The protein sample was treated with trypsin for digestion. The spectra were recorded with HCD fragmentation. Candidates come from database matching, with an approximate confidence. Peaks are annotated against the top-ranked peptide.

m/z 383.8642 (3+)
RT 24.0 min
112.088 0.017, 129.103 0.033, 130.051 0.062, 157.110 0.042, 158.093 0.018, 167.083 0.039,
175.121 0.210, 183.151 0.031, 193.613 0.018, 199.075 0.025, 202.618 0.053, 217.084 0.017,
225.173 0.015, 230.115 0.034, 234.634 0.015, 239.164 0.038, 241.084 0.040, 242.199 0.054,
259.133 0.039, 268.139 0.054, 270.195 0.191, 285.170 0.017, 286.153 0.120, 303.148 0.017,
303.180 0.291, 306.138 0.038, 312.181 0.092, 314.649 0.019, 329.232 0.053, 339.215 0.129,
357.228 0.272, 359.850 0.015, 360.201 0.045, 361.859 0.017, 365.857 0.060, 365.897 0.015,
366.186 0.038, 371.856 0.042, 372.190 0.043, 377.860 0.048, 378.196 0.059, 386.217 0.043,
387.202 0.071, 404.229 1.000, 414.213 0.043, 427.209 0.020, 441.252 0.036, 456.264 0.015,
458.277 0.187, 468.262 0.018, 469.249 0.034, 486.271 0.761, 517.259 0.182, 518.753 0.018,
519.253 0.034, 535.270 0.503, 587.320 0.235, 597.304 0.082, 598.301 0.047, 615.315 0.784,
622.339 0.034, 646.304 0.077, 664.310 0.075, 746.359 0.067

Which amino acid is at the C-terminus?
Arginine, i.e. R.

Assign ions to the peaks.
- y3, 404.229
- b5, 615.315
- b4, 486.271
- y4, 535.270
- y2, 303.180
- b3, 357.228
- a5, 587.320
- y1, 175.121
- b2, 270.195
- a4, 458.277
- y4-H2O, 517.259
- b3-H2O, 339.215
- y2-NH3, 286.153
- b5-H2O, 597.304
- y5-H2O, 646.304
- y5, 664.310
- y3-NH3, 387.202
- b6, 746.359
- precursor-H2O^3 M+1, 378.196
- y4^2, 268.139
- a2, 242.199
- y3^2, 202.618
- a3, 329.232
- precursor-H2O^3, 377.860
- y3-H2O, 386.217
- y1-H2O, 157.110
- y4-H2O^2, 259.133
- b4-NH3, 469.249
- internal TQ, 230.115
- internal SE-H2O, 199.075
- y1-NH3, 158.093
- b4-H2O, 468.262
- y3-H2O^2, 193.613
- internal SE, 217.084
- y2-H2O, 285.170
- R-NH3 immonium, 112.088
- b4-H2O^2, 234.634

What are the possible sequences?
{"RLSEEMTQR": 0.99}

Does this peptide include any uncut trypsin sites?
Yes: after R1 (1 in all).